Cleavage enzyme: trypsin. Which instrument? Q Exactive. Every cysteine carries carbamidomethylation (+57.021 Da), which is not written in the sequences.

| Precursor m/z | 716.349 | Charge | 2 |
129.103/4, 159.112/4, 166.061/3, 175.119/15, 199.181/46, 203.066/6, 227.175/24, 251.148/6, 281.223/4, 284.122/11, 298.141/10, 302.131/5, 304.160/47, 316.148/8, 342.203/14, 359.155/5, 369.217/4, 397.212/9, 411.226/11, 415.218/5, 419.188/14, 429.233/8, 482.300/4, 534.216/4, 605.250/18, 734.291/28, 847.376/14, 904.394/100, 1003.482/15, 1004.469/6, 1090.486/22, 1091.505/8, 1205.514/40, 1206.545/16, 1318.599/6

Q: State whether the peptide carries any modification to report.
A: Modifications to report: none.

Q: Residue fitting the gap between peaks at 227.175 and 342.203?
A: For a gap of 115.028, the match is aspartate (D), with residue mass 115.027.

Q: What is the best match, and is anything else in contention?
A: ILDSVGIEADDER
Reliability: near certain, 99%

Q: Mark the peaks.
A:
y8 904.39
y2 304.16
a2 199.18
y11 1205.51
y6 734.29
b2 227.18
y10 1090.49
y5 605.25
y1 175.12
b3 342.20
y7 847.38
y3 419.19
internal DSV-H2O 284.12
b4-H2O 411.23
internal LDS-H2O 298.14
b4 429.23
internal LDS 316.15
internal DS 203.07
y12 1318.60
internal LDSV 415.22
internal DSVG 359.16
internal DSV 302.13
y4 534.22

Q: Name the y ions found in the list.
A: y1, y2, y3, y4, y5, y6, y7, y8, y10, y11 and y12.

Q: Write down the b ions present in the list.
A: b2, b3 and b4.